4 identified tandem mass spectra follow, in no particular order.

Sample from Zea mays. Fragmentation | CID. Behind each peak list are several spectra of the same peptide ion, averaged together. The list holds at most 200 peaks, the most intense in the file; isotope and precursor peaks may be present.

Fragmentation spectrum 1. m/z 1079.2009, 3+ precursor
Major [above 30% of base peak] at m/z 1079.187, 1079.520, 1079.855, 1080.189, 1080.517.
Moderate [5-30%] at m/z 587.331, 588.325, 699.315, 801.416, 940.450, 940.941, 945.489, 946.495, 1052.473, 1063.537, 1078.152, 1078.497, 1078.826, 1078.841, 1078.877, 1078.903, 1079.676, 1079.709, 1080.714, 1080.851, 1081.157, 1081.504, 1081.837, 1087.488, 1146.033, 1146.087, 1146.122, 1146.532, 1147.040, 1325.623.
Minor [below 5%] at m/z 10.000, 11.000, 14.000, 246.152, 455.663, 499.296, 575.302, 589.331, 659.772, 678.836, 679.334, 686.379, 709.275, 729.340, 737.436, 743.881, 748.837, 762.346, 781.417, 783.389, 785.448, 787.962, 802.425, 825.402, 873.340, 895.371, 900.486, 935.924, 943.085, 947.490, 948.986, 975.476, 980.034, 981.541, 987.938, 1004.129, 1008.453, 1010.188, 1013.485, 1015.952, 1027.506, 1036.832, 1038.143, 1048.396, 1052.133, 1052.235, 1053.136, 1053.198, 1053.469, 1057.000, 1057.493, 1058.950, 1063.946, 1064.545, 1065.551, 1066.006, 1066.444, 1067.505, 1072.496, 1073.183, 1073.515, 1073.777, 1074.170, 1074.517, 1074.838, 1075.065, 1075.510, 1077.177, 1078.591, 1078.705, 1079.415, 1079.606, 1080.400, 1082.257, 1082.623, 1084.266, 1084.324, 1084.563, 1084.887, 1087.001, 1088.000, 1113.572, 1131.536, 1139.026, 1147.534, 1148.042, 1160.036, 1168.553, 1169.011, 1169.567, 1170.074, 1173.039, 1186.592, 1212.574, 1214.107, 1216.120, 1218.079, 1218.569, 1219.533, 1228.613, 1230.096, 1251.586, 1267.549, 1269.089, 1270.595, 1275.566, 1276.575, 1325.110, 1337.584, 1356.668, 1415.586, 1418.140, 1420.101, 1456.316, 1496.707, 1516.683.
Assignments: 246.152 = y2 +AR; 587.331 = y5 +PMI; 686.379 = y6 +V; 801.416 = y7 +D; 900.486 = y8 +V; 1063.537 = y9 +Y; 940.450 = y16++; 1146.033 = y20++; 1269.089 = y22++ +FV; 1325.623 = y23++ +I; 945.489 = b9; 1113.572 = b11 +PA; 1356.668 = b13 +NE; 678.836 = b13++; 1013.485 = b19++; 1087.001 = b20++ +F; 1168.553 = b21++ +Y; 1218.079 = b22++ +V; 1275.566 = b23++ +D; 1325.110 = b24++ +V; 783.389 = y7-H2O; 1186.592 = y21-H2O++; 1160.036 = b21-NH3++; 1073.183 = prec-H2O+++; 1079.187 = prec+++; 588.325 = y5 isotope; 589.331 = y5 2nd isotope; 679.334 = b13++ isotope; 802.425 = y7 isotope; 940.941 = y16++ isotope; 946.495 = b9 isotope; 947.490 = b9 2nd isotope; 1064.545 = y9 isotope; 1073.515 = prec-H2O+++ isotope; 1079.520 = prec+++ isotope; 1146.532 = y20++ isotope; 1147.040 = y20++ 2nd isotope; 1147.534 = y20++ 3rd isotope; 1218.569 = b22++ isotope
Putative peptide: GSEKPSIFVPANEPNSGQWFYVDVPMIAR
Estimated probability: 90%

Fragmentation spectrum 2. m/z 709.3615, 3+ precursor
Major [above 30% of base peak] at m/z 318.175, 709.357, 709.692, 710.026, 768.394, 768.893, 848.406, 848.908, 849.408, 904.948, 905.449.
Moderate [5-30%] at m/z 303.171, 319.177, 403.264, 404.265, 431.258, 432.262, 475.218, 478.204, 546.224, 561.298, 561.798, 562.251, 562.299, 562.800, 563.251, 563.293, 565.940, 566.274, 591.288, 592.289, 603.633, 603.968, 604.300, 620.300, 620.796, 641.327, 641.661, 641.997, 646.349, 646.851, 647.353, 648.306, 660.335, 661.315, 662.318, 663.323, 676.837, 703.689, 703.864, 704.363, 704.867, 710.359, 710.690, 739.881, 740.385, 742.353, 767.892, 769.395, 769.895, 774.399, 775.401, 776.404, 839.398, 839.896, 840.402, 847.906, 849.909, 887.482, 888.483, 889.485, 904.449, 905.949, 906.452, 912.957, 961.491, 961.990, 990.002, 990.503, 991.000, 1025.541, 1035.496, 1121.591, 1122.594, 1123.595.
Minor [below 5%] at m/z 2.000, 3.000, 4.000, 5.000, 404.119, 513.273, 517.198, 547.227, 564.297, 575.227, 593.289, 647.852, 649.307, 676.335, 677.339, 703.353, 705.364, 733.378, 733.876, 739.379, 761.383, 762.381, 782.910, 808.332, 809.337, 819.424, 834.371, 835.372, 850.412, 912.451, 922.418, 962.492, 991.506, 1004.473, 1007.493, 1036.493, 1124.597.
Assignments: 1025.541 = y9; 513.273 = y9++; 1122.594 = y10 +P; 561.798 = y10++; 646.851 = y12++ +GL; 704.363 = y13++ +D; 739.881 = y14++ +A; 768.394 = y15++ +G; 848.406 = y16++ +C(+57.02); 904.948 = y17++ +L; 603.633 = y17+++; 961.491 = y18++ +L; 641.327 = y18+++; 990.002 = y19++ +G; 660.335 = y19+++; 318.175 = b3 +FGL; 431.258 = b4 +L; 591.288 = b5 +C(+57.02); 648.306 = b6 +G; 834.371 = b8 +AD; 1004.473 = b10 +GL; 676.335 = b13++ +PHL; 546.224 = y5-NH3; 1007.493 = y9-H2O; 839.398 = y16-H2O++; 839.896 = y16-NH3++; 403.264 = a4; 563.293 = a5; 703.353 = prec-H2O+++; 703.689 = prec-NH3+++; 709.357 = prec+++; 404.119 = C(+57.02)GAD internal; 319.177 = b3 isotope; 404.265 = a4 isotope; 432.262 = b4 isotope; 547.227 = y5-NH3 isotope; 562.299 = y10++ isotope; 562.800 = y10++ 2nd isotope; 564.297 = a5 isotope; 592.289 = b5 isotope; 593.289 = b5 2nd isotope; 603.968 = y17+++ isotope; 604.300 = y17+++ 2nd isotope; 641.661 = y18+++ isotope; 641.997 = y18+++ 2nd isotope; 647.353 = y12++ isotope; 647.852 = y12++ 2nd isotope; 649.307 = b6 isotope; 704.867 = y13++ isotope; 705.364 = y13++ 2nd isotope; 709.692 = prec+++ isotope; 710.026 = prec+++ 2nd isotope; 710.359 = prec+++ 3rd isotope; 740.385 = y14++ isotope; 768.893 = y15++ isotope; 769.395 = y15++ 2nd isotope; 769.895 = y15++ 3rd isotope; 835.372 = b8 isotope; 840.402 = y16-NH3++ isotope; 848.908 = y16++ isotope; 849.408 = y16++ 2nd isotope; 849.909 = y16++ 3rd isotope; 905.449 = y17++ isotope; 905.949 = y17++ 2nd isotope; 906.452 = y17++ 3rd isotope; 961.990 = y18++ isotope; 962.492 = y18++ 2nd isotope; 990.503 = y19++ isotope; 991.000 = y19++ 2nd isotope; 991.506 = y19++ 3rd isotope; 1123.595 = y10 isotope; 1124.597 = y10 2nd isotope
Putative peptide: FGLLC(+57.02)GADGLPHLIVSGDQ(+0.98)R
Estimated probability: 98%

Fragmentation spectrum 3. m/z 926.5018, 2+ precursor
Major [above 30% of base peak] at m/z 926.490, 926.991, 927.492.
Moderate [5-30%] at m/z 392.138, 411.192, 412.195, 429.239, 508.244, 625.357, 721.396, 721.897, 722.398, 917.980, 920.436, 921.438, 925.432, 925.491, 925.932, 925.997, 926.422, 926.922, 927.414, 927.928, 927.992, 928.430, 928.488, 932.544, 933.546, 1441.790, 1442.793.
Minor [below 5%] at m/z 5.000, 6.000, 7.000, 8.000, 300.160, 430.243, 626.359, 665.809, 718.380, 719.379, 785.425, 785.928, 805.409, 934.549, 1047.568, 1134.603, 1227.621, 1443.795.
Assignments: 429.239 = y4; 625.357 = y6 +PV; 932.544 = y9 +PPL; 1047.568 = y10 +D; 1134.603 = y11 +S; 1441.790 = y14 +PPL; 721.396 = y14++; 785.425 = y15++ +Q; 411.192 = b4; 508.244 = b5 +P; 718.380 = b7 +PL; 805.409 = b8 +S; 920.436 = b9 +D; 1227.621 = b12 +PPL; 917.980 = prec-NH3++; 926.490 = prec++; 412.195 = b4 isotope; 430.243 = y4 isotope; 626.359 = y6 isotope; 719.379 = b7 isotope; 721.897 = y14++ isotope; 722.398 = y14++ 2nd isotope; 785.928 = y15++ isotope; 921.438 = b9 isotope; 926.991 = prec++ isotope; 927.492 = prec++ 2nd isotope; 927.992 = prec++ 3rd isotope; 933.546 = y9 isotope; 934.549 = y9 2nd isotope; 1442.793 = y14 isotope; 1443.795 = y14 2nd isotope
Putative peptide: GPQQPPLSDPPLPVPANK
Estimated probability: 90%

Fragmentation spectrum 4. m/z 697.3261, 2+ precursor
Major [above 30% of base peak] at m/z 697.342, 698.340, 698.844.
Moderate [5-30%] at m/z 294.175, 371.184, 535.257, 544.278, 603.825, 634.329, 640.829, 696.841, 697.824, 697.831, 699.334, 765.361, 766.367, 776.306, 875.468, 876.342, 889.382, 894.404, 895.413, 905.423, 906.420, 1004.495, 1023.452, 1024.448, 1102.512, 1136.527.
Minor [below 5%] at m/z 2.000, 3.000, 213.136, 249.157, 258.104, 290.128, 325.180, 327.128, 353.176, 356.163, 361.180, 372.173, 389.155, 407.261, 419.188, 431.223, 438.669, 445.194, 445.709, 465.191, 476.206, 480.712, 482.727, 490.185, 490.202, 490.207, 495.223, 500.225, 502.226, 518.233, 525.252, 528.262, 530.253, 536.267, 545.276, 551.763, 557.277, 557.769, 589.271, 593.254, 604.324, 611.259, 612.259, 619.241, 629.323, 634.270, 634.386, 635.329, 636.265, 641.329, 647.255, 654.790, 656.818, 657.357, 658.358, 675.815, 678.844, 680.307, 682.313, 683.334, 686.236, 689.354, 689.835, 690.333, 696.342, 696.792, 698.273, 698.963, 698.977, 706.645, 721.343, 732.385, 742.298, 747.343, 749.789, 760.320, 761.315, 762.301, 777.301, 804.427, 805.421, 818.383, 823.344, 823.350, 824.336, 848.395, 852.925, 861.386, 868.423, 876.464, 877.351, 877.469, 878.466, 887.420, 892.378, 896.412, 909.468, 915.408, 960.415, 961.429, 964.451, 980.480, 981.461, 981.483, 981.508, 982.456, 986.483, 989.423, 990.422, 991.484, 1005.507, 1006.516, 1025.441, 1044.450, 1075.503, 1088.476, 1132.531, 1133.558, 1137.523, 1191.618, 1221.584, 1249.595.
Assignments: 535.257 = y4; 634.329 = y5 +V; 765.361 = y6 +M; 894.404 = y7 +E; 1023.452 = y8 +E; 1136.527 = y9 +I; 258.104 = b2 +EQ; 371.184 = b3 +I; 500.225 = b4 +E; 760.320 = b6 +EM; 960.415 = b8 +VT; 1088.476 = b9 +Q; 518.233 = y4-NH3; 747.343 = y6-H2O; 353.176 = b3-H2O; 611.259 = b5-H2O; 742.298 = b6-H2O; 372.173 = IEE internal; 536.267 = y4 isotope; 635.329 = y5 isotope; 761.315 = b6 isotope; 766.367 = y6 isotope; 895.413 = y7 isotope; 896.412 = y7 2nd isotope; 961.429 = b8 isotope; 1024.448 = y8 isotope; 1025.441 = y8 2nd isotope; 1137.523 = y9 isotope
Putative peptide: EQIEEMVTQMR
Estimated probability: 99%